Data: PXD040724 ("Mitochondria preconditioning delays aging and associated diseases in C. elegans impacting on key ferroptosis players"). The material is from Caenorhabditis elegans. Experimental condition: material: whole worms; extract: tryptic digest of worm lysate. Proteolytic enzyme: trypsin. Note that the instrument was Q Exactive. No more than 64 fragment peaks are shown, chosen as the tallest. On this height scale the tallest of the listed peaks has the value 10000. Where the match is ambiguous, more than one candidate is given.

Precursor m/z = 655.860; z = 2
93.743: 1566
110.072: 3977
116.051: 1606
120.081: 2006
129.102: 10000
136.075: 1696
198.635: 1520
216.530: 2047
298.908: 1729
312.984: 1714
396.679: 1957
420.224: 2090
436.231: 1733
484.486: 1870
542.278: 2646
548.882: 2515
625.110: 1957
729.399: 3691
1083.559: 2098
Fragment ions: {"y3": 436.231, "y6": 729.399, "y9": 1083.559, "y9(2+)": 542.278, "immonium F": 120.081}
Candidate sequences:
1. KVPEQPPVNFR, probability 0.90
Elemental formula: C60H95N17O16 | Monoisotopic mass: 1309.7143 Da | Intensity explained: 25% | Bonds covered: 3 of 10 | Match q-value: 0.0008 | Precursor neutral mass: 1309.705 Da